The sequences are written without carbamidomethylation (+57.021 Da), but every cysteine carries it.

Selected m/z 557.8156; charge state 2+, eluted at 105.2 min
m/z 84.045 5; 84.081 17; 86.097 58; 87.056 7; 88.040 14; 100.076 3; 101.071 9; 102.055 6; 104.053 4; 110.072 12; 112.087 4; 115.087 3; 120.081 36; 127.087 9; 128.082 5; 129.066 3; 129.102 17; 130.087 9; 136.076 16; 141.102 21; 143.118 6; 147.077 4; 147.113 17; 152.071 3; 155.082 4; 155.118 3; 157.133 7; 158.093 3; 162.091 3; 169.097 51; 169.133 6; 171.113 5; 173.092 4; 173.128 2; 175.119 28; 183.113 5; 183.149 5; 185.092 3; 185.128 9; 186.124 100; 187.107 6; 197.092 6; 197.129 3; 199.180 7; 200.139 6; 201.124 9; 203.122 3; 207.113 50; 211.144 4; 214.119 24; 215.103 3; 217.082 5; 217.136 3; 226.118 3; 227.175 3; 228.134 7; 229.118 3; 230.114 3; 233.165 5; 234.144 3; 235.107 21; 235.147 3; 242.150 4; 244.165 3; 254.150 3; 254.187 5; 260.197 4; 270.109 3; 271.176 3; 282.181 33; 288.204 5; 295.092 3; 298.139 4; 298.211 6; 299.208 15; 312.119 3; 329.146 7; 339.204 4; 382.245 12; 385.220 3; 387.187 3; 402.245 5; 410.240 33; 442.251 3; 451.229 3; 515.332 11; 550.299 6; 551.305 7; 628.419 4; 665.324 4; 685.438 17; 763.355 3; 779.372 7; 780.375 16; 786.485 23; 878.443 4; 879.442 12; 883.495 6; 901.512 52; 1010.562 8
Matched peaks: 86.097 is imm(L/I), 87.056 is a1, 88.040 is imm(D), 112.087 is imm(R-17), 158.093 is y1-17, 175.119 is y1, 186.124 is a2, 197.092 is b2-17, 214.119 is b2, 271.176 is y2-17, 288.204 is y2, 312.119 is b3-17, 329.146 is b3, 385.220 is y3-17, 387.187 is DTGL internal, 402.245 is y3, 442.251 is y8-18^2, 515.332 is y4, 628.419 is y5, 685.438 is y6, 786.485 is y7, 883.495 is y8-18, 901.512 is y8
Top candidate: NVDTGLLNLR, confident
Theoretical neutral mass: 1113.6142 Da
Error: +2.2 ppm
Explained intensity: 37%
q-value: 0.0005

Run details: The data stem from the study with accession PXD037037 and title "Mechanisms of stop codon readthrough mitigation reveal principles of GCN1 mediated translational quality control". Species listed for the study: Caenorhabditis elegans and Homo sapiens. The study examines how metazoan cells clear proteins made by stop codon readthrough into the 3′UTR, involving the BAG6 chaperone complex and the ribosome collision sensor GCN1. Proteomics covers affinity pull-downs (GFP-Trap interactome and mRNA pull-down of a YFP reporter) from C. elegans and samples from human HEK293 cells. Protein cleavage by trypsin. MS instrument: Q Exactive HF | fragmentation: HCD.